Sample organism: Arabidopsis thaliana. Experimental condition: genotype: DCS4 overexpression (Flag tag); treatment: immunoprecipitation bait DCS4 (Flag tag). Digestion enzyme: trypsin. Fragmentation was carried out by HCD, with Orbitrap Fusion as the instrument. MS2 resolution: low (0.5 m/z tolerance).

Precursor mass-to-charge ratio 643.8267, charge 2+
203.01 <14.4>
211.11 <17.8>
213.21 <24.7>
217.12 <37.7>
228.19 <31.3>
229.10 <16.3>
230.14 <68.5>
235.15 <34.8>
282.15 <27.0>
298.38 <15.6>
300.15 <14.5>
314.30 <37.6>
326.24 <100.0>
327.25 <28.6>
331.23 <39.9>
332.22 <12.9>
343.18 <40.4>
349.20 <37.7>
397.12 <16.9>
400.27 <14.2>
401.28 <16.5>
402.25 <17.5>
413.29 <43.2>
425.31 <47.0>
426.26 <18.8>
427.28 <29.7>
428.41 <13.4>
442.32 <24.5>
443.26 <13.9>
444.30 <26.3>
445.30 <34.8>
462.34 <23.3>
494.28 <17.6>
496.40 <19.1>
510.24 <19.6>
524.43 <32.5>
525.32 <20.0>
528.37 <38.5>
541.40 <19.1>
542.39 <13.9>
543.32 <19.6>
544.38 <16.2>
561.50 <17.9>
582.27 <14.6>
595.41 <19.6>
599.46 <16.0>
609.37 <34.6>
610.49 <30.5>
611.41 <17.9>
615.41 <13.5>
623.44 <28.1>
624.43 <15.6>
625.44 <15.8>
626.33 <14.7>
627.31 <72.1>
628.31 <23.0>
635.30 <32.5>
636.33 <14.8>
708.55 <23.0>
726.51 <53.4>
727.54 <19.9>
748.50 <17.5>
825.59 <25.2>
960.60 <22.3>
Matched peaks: 235.15 [y2 +DT], 349.20 [y3 +N], 462.34 [y4 +I], 561.50 [y5 +V], 203.01 [b2 +DS], 300.15 [b3 +P], 413.29 [b4 +L], 528.37 [b5 +D], 627.31 [b6 +V], 726.51 [b7 +V], 825.59 [b8 +V], 444.30 [y4-H2O], 543.32 [y5-H2O], 282.15 [b3-H2O], 510.24 [b5-H2O], 609.37 [b6-H2O], 635.30 [prec-H2O++], 628.31 [b6 isotope], 727.54 [b7 isotope]
Top candidate: DSPLDVVVINDT
Assignment confidence: 99%
Mods: none; Molecular formula: C55H91N13O22; Theoretical neutral mass: 1285.6402 Da; Error: -1.0 ppm; Matched intensity: 34%; Bonds covered: 9 of 11; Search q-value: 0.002; Cleavage: one end was not made by the enzyme